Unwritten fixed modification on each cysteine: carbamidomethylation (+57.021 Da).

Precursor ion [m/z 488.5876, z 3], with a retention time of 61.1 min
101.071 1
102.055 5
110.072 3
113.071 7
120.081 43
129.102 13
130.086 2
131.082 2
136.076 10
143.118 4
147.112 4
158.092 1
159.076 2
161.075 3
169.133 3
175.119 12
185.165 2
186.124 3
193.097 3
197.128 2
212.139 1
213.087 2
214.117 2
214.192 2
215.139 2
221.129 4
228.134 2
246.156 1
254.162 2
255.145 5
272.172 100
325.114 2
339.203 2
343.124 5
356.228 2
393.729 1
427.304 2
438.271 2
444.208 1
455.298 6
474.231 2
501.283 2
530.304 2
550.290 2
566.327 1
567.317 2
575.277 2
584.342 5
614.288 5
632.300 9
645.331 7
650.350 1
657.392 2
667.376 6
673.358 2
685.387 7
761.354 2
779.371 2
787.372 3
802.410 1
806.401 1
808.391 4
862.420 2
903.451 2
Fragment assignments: immonium E at 102.055, immonium F at 120.081, int GT-CO at 131.082, y1-NH3 at 158.092, int GT at 159.076, y1 at 175.119, int NV-CO at 186.124, int DP at 213.087, int NV at 214.117, a2 at 214.192, int LN at 228.134, y2-H2O at 254.162, y2-NH3 at 255.145, y2 at 272.172, b3-NH3 at 339.203, b3 at 356.228, a4 at 427.304, b4-NH3 at 438.271, int NVET at 444.208, b4 at 455.298, y4 at 474.231, b5-H2O at 566.327, b5-NH3 at 567.317, y5 at 575.277, b5 at 584.342, y6-H2O at 614.288, y6 at 632.300, a6 at 657.392, b6-H2O at 667.376, b6 at 685.387, y7-H2O at 761.354, y7 at 779.371
ID: KLNVETFGTSDPR
ID confidence: confident, 99%
Calculated mass: 1462.7416 Da; Explained intensity: 70%; Bond coverage: 9 of 12; Source protein: Uncharacterized protein (DPMN_170367, A0A9D4DW72); Order not shown by the fragments: K1-N3, S10-D11

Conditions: Sample species: Dreissena rostriformis bugensis. Conditions of this sample: material: digestive gland. Digestion of the proteins employed trypsin. These spectra were measured on Q Exactive HF-X.